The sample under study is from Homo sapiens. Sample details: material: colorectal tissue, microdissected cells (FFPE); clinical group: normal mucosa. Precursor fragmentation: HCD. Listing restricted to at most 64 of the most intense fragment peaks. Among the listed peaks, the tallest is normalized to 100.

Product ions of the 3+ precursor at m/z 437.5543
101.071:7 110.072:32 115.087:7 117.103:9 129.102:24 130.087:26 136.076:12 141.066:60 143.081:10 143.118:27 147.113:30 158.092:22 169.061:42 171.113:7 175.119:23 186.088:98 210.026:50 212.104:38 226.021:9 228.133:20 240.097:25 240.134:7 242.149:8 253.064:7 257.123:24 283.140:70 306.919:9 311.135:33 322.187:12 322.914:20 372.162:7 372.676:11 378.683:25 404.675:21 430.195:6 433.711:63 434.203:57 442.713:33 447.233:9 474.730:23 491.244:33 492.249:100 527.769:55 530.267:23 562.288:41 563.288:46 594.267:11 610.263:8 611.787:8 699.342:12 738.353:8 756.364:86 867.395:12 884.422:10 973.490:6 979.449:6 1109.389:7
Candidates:
1. ANAAVQGHASQEK (secure, 99%)
Formula: C53H87N19O20; Precursor error: +2.7 ppm; Share of listed intensity explained: 69%; Bond coverage: 9 of 12; Taxon: Homo sapiens; Measured neutral mass: 1309.641 Da; Residues the ladder does not order: A1-N2, S10-E12
Peaks accounted for: 101.07 [Imm-Q]; 110.07 [Imm-H]; 115.09 [int. AA-CO]; 129.10 [y1-H2O]; 130.09 [y1-NH3]; 143.08 [int. AA]; 143.12 [int. AV-CO]; 147.11 [y1]; 158.09 [a2]; 169.06 [b2-NH3]; 171.11 [int. AV]; 186.09 [b2]; 228.13 [int. VQ]; 240.10 [b3-NH3]; 242.15 [int. AAV]; 257.12 [b3]; 311.14 [b4-NH3]; 378.68 [y7^2+]; 433.71 [y8-H2O^2+]; 434.20 [y8-NH3^2+]; 442.71 [y8^2+]; 491.24 [y4]; 492.25 [y9^2+]; 527.77 [y10^2+]; 562.29 [y5]; 563.29 [y11^2+]; 611.79 [y12-NH3^2+]; 699.34 [y6]; 738.35 [y7-H2O]; 756.36 [y7]; 867.40 [y8-NH3]; 884.42 [y8]